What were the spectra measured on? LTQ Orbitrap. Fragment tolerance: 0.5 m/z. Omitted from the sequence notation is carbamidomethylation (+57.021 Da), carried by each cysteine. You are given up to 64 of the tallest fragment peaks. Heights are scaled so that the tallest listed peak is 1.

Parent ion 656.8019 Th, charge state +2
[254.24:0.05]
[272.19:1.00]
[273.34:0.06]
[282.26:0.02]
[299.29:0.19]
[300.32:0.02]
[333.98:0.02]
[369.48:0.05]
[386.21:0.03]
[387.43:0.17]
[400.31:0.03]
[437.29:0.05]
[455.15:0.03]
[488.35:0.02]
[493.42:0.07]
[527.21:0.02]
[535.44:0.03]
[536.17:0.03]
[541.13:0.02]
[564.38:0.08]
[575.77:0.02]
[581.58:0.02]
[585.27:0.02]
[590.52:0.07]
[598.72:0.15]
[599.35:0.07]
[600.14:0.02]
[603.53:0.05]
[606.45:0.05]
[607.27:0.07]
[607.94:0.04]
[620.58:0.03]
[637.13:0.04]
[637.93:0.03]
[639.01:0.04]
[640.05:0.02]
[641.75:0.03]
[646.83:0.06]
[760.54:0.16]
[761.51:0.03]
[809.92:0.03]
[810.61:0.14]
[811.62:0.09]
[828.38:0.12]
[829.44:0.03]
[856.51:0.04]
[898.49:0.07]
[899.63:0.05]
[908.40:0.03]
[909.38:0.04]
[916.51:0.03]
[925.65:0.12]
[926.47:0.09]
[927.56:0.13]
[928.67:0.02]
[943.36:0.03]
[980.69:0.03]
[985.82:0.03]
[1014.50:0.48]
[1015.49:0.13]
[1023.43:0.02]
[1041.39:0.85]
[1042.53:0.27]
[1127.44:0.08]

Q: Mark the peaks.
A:
272.19  y2 +PR
387.43  y3 +D
760.54  y6 +PYI
927.56  y7 +S(+79.97)
1014.50  y8 +S
1127.44  y9 +I
299.29  b3 +NAI
386.21  b4 +S
1041.39  b9
254.24  y2-H2O
916.51  y8-H3PO4
282.26  b3-NH3
455.15  b5-H3PO4
536.17  b5-NH3
828.38  b8-H3PO4
908.40  b8-H2O
943.36  b9-H3PO4
1023.43  b9-H2O
898.49  a8
761.51  y6 isotope
928.67  y7 isotope
1015.49  y8 isotope
1042.53  b9 isotope

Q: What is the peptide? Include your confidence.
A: NAISS(+79.97)PYIDPR
Confidence: almost certain